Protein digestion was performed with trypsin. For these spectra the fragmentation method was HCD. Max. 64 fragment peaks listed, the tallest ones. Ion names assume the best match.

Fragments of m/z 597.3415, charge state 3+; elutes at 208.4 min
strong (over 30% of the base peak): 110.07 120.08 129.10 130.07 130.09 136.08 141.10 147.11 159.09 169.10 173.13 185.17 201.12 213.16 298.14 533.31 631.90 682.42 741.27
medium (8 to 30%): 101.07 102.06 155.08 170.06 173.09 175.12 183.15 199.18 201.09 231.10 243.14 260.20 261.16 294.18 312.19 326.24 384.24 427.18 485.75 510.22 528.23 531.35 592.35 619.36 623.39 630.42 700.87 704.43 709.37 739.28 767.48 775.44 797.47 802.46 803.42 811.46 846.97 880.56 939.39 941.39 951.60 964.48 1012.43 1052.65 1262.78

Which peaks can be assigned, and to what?
147.11 y1 +K
260.20 y2 +I
531.35 y5 +ASL
630.42 y6 +V
767.48 y7 +H
384.24 y7²⁺
880.56 y8 +L
951.60 y9 +A
1052.65 y10 +T
1262.78 y12 +PL
631.90 y12²⁺
682.42 y13²⁺ +T
811.46 y15²⁺ +EQ[+0.9840]
846.97 y16²⁺ +A
169.10 b2 +PA
298.14 b3 +E
427.18 b4 +Q[+0.9840]
528.23 b5 +T
709.37 b14²⁺
129.10 y1-H2O
130.09 y1-NH3
623.39 y12-NH3²⁺
802.46 y15-H2O²⁺
510.22 b5-H2O
700.87 b14-NH3²⁺
141.10 a2
155.08 int(TA-H2O)
173.09 int(TA)
173.13 int(SL-CO)
201.09 int(AE)
201.12 int(SL)
231.10 int(Q[+0.9840]T)
294.18 int(TPL-H2O)
312.19 int(TPL)
102.06 immonium E
110.07 immonium H

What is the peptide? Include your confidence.
* PAEQ[+0.9840]TPLTALHVASLIK (very strong, 99%)

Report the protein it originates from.
Aldehyde dehydrogenase 1A1 (ALDH1A1, P00352), residues 194 to 210.

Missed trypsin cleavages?
None.

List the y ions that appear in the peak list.
y1, y2, y5, y6, y7, y8, y9, y10, y12, y13, y15 and y16.